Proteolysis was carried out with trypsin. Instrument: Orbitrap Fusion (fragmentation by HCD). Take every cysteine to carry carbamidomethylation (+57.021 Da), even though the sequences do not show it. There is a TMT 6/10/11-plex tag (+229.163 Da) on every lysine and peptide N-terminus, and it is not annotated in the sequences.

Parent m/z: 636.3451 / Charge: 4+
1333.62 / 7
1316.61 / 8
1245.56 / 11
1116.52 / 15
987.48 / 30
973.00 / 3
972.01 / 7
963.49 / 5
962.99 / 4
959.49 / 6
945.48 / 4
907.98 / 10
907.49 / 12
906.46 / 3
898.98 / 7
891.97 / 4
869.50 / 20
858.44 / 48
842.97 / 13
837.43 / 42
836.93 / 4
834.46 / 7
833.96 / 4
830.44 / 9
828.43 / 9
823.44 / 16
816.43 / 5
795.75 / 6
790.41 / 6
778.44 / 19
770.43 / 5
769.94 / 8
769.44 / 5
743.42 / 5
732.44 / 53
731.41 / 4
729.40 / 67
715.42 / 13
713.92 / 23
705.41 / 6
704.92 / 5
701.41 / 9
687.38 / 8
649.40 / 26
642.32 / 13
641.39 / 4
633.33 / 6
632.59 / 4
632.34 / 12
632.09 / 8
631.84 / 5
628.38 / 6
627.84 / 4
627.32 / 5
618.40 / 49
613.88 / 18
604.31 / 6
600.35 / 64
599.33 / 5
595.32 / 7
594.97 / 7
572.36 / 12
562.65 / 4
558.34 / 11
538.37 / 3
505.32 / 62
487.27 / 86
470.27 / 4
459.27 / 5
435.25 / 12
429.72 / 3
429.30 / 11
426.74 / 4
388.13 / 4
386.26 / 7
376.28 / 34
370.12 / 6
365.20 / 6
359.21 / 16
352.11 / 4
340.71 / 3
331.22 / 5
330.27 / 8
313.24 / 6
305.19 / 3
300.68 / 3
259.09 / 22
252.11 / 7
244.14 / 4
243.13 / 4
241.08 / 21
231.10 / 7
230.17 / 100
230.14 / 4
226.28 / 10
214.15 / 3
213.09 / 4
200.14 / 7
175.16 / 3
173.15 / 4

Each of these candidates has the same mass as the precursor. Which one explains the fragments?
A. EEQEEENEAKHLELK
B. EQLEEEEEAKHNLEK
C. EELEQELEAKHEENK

B

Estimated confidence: confident, 99%
Assignments: 230.17 intact tag, 487.27 b2, 729.40 b4, 600.35 b3, 505.32 y2, 732.44 y4, 618.40 y3, 858.44 b5, 837.43 b10++, 376.28 y1, 987.48 b6, 649.40 y7++, 713.92 y8++, 259.09 EE internal, 241.08 EE-H2O internal, 869.50 y5, 778.44 y9++, 613.88 y6++, 359.21 b1, 1116.52 b7, 642.32 b12+++, 842.97 y10++, 715.42 y4-NH3, 572.36 a3, 907.49 y11++, 435.25 y5++, 1245.56 b8, 558.34 EAK internal, 429.30 AK internal, 828.43 b10-H2O++, 687.38 EEAK internal, 1316.61 b9, 632.09 precursor-H2O++++ iso1, 769.94 y9-NH3++, 252.11 HN internal, 898.98 y11-NH3++, 972.01 y12++, 231.10 EE-CO internal, 834.46 y10-H2O++ iso1, 370.12 EEE-H2O internal, 959.49 a6, 705.41 y8-NH3++, 604.31 b11+++, 459.27 a2, 963.49 y12-NH3++, 331.22 a1, 704.92 y8-H2O++, 769.44 y9-H2O++, 631.84 precursor-H2O++++, 243.13 LE internal, 833.96 y10-H2O++, 388.13 EEE internal, 426.74 y5-NH3++, 962.99 b12++